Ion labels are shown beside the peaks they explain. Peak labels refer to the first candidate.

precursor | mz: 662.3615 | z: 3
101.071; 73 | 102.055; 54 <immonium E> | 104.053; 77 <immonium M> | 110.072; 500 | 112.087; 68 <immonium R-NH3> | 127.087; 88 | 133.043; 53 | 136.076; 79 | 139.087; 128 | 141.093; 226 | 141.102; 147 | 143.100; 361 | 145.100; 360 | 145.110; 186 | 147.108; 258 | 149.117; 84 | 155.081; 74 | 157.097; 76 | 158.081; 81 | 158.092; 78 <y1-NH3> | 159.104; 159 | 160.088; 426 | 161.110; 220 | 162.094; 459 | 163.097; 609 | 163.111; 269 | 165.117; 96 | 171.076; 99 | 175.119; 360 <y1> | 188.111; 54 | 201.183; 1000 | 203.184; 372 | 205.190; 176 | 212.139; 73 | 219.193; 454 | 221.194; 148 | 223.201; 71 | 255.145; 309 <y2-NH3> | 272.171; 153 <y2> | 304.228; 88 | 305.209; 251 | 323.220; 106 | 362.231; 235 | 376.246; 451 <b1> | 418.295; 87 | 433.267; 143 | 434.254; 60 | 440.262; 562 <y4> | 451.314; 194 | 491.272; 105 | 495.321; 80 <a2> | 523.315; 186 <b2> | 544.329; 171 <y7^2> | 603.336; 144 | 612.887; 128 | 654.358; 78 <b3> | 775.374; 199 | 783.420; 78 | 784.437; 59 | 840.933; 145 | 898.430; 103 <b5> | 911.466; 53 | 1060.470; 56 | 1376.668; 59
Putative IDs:
1. (+304.21)-AFMEDNTK(+304.21)PAPR | 0.99
Mods: an iTRAQ 8-plex tag on the N-terminus and an iTRAQ 8-plex tag on K8 | Error: -1.8 ppm | Explained intensity: 22% | Bonds covered: 7 of 11 | From protein: Olfactomedin-like protein 1 (OLFML1, Q6UWY5)

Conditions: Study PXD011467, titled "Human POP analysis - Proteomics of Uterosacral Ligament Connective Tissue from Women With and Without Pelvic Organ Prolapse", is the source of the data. Source organism: Homo sapiens. Tissue ground in liquid nitrogen, extracted in SDS/DTT/Tris buffer at 95 °C with sonication, tryptic digestion, iTRAQ labelling, LC-MS/MS on a Q Exactive. Sample conditions: material: uterosacral ligament connective tissue. The peptides come from proteins digested with trypsin. Instrument: Q Exactive.